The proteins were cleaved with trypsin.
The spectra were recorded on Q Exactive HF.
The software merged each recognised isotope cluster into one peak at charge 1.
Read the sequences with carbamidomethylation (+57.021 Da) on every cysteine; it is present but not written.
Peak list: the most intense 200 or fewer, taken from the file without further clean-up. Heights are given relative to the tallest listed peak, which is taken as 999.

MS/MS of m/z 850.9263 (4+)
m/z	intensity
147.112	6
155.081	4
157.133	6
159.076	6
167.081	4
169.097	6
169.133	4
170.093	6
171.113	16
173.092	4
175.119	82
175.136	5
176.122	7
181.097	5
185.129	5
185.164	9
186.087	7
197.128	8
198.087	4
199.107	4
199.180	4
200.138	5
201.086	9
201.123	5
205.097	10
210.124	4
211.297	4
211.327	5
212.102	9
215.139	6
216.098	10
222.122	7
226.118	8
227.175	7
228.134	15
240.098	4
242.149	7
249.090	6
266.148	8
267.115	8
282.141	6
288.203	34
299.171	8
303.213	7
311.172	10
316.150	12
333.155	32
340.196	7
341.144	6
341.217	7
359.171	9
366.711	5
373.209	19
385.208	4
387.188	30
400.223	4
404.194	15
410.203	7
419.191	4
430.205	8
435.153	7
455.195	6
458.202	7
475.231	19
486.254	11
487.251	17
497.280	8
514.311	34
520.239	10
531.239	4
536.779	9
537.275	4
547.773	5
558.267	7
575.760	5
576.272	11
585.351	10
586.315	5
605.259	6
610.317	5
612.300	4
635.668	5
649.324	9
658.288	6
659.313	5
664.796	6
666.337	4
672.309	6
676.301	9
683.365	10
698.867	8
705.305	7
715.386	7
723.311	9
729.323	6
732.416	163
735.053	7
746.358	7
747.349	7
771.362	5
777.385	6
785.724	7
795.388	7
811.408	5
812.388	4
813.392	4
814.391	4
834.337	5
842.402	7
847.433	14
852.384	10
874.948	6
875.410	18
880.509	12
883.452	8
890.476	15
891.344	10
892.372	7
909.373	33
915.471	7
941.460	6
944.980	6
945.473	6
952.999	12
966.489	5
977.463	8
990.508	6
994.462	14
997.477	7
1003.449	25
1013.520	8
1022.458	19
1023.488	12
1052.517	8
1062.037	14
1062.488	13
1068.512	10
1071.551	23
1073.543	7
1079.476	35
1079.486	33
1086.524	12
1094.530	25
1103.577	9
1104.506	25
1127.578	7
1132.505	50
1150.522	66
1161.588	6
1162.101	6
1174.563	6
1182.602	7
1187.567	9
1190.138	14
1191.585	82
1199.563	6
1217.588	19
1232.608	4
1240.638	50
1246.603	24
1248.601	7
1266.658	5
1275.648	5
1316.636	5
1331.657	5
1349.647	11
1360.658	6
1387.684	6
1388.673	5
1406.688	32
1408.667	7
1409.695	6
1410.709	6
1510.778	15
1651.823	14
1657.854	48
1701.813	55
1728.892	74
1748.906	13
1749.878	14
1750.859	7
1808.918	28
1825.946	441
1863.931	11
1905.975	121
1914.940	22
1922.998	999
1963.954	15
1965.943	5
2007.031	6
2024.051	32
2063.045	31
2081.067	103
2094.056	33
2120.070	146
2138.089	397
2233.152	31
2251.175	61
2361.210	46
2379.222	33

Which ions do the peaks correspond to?
175.119 y1 +R; 303.213 y2 +K; 514.311 y4 +PN; 585.351 y5 +A; 732.416 y6 +F; 366.711 y6²⁺; 847.433 y7 +D; 536.779 y10²⁺ +PGA; 1240.638 y12 +PA; 698.867 y13²⁺ +R; 1510.778 y14 +N; 1657.854 y15 +F; 1728.892 y16 +A; 1825.946 y17 +P; 1922.998 y18 +P; 2024.051 y19 +T; 2081.067 y20 +G; 2138.089 y21 +G; 2251.175 y22 +I; 2379.222 y24 +GA; 1190.138 y24²⁺; 205.097 b2 +FG; 333.155 b3 +Q; 404.194 b4 +A; 475.231 b5 +A; 576.272 b6 +T; 723.311 b7 +M(+15.99); 909.373 b9 +EG; 1022.458 b10 +I; 1079.486 b11 +G; 1150.522 b12 +A; 1408.667 b29²⁺; 400.223 y3-NH3; 497.280 y4-NH3; 715.386 y6-NH3; 1808.918 y17-NH3; 1905.975 y18-NH3; 952.999 y18-H2O²⁺; 2007.031 y19-NH3; 2063.045 y20-H2O; 2120.070 y21-H2O; 2233.152 y22-H2O; 2361.210 y24-H2O; 1266.658 y26-NH3²⁺; 458.202 b5-NH3; 558.267 b6-H2O; 659.313 b7-CH4SO; 705.305 b7-H2O; 834.337 b8-H2O; 1086.524 b12-CH4SO; 1132.505 b12-H2O; 994.462 a10; 155.081 internal-PG; 157.133 internal-AI-CO; 159.076 internal-GT; 169.097 internal-PA; 171.113 internal-GI; 173.092 internal-AT; 181.097 internal-TP-H2O; 185.129 internal-AI; 186.087 internal-GQ; 198.087 internal-GGT-H2O; 199.107 internal-TP; 212.102 internal-PN; 216.098 internal-GGT; 226.118 internal-APG; 228.134 internal-GIG; 242.149 internal-IGA; 249.090 internal-TM(+15.99); 266.148 internal-PPA; 299.171 internal-GIGA; 340.196 internal-PNK; 341.144 internal-PGAD; 430.205 internal-PAFN; 435.153 internal-TM(+15.99)EG; 683.365 internal-PPAFNR; 176.122 y1 isotope

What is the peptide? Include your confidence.
1) FGQAATM(+15.99)EGIGAIGGTPPAFNRPAPGADFAPNKR, very strong

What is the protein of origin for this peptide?
Non-POU domain-containing octamer-binding protein (Nono, A0A8C2L8F1), residues 436 to 469.

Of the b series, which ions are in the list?
b2, b3, b4, b5, b6, b7, b9, b10, b11, b12 and b29.